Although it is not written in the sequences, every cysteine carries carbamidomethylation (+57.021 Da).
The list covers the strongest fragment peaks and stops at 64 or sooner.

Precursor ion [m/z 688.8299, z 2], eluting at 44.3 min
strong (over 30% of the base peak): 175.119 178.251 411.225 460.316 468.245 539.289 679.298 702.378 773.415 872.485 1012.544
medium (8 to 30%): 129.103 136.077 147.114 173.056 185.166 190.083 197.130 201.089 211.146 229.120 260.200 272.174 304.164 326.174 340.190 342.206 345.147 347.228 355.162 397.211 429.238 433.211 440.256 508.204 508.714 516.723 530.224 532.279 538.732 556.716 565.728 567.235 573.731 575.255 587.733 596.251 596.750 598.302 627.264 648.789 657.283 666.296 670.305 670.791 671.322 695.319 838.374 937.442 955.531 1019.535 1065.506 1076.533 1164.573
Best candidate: DGQGM(ox)VAGIVEER 99%
Modifications: oxidation on M5 | Monoisotopic mass: 1375.6402 Da | Backbone bonds with an ion: 10 of 12 | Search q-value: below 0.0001 | Observed mass: 1375.645 Da
Identified fragments: b2 at 173.056, y1 at 175.119, y2 at 304.164, int(IVE) at 342.206, y3 at 433.211, y4 at 532.279, y6 at 702.378, y7 at 773.415, y8 at 872.485, y9-CH4SO at 955.531, y10-CH4SO at 1012.544, y9 at 1019.535, y10 at 1076.533

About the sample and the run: Sample: Moorella thermoacetica ATCC 39073. Proteomics of the Moorella thermoacetica-CdS photosynthetic biohybrid system, aiming to clarify electron transport, CO2 fixation and energy production. The sample: strain: ATCC 39073. Proteins were digested with trypsin. Instrument used: Orbitrap Fusion Lumos. Fragmentation used: HCD.